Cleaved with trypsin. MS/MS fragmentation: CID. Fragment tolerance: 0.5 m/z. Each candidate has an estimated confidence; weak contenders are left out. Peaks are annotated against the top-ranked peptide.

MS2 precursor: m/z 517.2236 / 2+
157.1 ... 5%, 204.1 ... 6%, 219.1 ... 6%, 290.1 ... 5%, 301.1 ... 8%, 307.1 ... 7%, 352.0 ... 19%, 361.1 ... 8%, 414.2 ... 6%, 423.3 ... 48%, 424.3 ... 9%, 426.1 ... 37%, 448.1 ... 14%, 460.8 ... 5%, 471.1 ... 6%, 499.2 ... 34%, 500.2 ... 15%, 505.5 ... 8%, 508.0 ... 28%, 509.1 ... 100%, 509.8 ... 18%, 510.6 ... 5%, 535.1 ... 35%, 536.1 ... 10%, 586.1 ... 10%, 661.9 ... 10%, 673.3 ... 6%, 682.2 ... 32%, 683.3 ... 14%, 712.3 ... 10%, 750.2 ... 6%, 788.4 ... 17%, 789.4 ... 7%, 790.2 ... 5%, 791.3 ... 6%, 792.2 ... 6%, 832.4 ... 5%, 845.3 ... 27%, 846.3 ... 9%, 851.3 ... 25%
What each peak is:
157.1,y1-H2O
290.1,y2
352.0,b3
361.1,y3
414.2,y7-H2O++
423.3,y7++
448.1,y4
471.1,a4
499.2,b4
500.2,b4 iso1
508.0,precursor-H2O++
509.1,precursor-NH3++
535.1,y5
536.1,y5 iso1
586.1,b5
673.3,b6
682.2,y6
683.3,y6 iso1
845.3,y7
846.3,y7 iso1
Ranked matches:
1. GMYFSSADR (very strong)
Mods: none
Formula: C44H64N12O15S
Explained intensity: 68%
Backbone bonds with an ion: 6 of 8
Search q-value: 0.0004
Neutral mass: 1032.433 Da